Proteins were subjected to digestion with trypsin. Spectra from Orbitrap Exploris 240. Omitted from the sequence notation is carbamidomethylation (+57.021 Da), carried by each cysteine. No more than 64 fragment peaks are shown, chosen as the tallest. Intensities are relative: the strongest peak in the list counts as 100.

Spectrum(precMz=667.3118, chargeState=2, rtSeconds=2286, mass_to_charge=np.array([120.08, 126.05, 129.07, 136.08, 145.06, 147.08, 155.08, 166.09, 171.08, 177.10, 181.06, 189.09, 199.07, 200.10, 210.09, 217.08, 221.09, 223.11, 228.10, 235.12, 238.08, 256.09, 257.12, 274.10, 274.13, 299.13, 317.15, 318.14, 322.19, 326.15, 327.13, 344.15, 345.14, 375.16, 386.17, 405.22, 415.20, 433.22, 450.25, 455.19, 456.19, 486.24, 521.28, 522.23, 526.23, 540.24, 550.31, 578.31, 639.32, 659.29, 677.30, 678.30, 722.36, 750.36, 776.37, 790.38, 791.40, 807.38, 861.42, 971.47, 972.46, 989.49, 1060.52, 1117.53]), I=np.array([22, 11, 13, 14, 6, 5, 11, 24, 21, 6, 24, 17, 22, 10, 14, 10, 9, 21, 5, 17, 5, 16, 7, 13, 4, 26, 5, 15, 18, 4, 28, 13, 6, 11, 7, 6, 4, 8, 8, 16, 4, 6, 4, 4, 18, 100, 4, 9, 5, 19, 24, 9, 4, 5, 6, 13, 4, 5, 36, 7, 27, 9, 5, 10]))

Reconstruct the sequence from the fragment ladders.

The precursor sits at m/z 667.3118 with charge 2+, so the neutral mass is 1332.609 Da.

The y ladder begins at 19.018 (water plus a proton) and is read from the C-terminus:
y1 166.09: +147.07 = F
y2 223.11: +57.02 = G
y3 386.17: +163.06 = Y
y5 540.24: +154.07 = a gap that fits G + P (order open)
y6 677.30: +137.06 = H
y7 790.38: +113.08 = L/I
y8 861.42: +71.04 = A
y9 989.49: +128.07 = Q
y10 1060.52: +71.03 = A
y11 1117.53: +57.01 = G
MH+ minus the last y ion: 216.09 = a gap that fits D + T, or E + S (order open)

The b series goes from the N-terminus, and its starting value is a proton (1.007):
b2 217.08: +216.07 = a gap that fits D + T, or E + S (order open)
b3 274.10: +57.02 = G
b4 345.14: +71.04 = A

These steps get as far as [216.07 Da]GAQALH[154.07 Da]YGF, leaving the gaps open. I and L are not distinguished.

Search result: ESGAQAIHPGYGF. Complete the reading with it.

- ES: calculated 216.075, observed 216.07
- PG: calculated 154.074, observed 154.07
Calculated mass 1332.610 Da; observed 1332.609 Da.

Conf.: 0.99
Annotation:
166.09,y1
223.11,y2
386.17,y3
540.24,y5
677.30,y6
790.38,y7
861.42,y8
989.49,y9
1060.52,y10
1117.53,y11
217.08,b2
274.10,b3
345.14,b4
972.46,y9-NH3
199.07,b2-H2O
256.09,b3-H2O
327.13,b4-H2O
455.19,b5-H2O
526.23,b6-H2O
776.37,b8-H2O
189.09,a2
317.15,a4
129.07,internal GA
145.06,internal SG
155.08,internal PG
200.10,internal AQ
221.09,internal GY
235.12,internal HP
257.12,internal GAQ
318.14,internal PGY
322.19,internal AIH
344.15,internal SGAQ
375.16,internal PGYG
405.22,internal IHPG
450.25,internal QAIH
120.08,Imm-F
136.08,Imm-Y